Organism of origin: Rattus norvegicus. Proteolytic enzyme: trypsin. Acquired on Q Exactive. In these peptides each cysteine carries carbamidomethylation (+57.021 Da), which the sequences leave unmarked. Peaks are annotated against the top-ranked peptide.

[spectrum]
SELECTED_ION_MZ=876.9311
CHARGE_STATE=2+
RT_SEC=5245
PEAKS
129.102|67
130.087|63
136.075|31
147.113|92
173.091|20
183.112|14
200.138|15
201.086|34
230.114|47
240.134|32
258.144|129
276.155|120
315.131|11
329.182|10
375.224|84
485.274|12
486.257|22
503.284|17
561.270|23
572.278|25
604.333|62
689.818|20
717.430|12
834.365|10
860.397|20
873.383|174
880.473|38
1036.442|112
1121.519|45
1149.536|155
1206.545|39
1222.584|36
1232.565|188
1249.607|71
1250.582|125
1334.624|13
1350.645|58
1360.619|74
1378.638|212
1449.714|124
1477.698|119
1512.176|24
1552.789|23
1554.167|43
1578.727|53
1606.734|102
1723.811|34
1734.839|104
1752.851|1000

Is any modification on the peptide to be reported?
No reportable modification.

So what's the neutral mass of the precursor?
The m/z less the proton mass (1.00728), all multiplied by 2, is 1751.848 Da.

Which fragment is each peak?
y1-H2O = 129.10, y1-NH3 = 130.09, immonium Y = 136.08, y1 = 147.11, a2 = 173.09, b2 = 201.09, int. TQ = 230.11, y2-H2O = 258.14, y2 = 276.16, b3 = 315.13, int. TQV = 329.18, y3 = 375.22, y4-H2O = 485.27, y4-NH3 = 486.26, y4 = 503.28, b5 = 572.28, y5 = 604.33, b11++ = 689.82, b7 = 873.38, y7 = 880.47, b8 = 1036.44, b9 = 1149.54, a10 = 1222.58, b10-H2O = 1232.57, b10 = 1250.58, a11 = 1350.65, b11-H2O = 1360.62, b11 = 1378.64, a12 = 1449.71, b12 = 1477.70, y12 = 1552.79, b13 = 1606.73, prec = 1752.85

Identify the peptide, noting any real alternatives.
AENTRWDYLTQVEK [firm, 99%]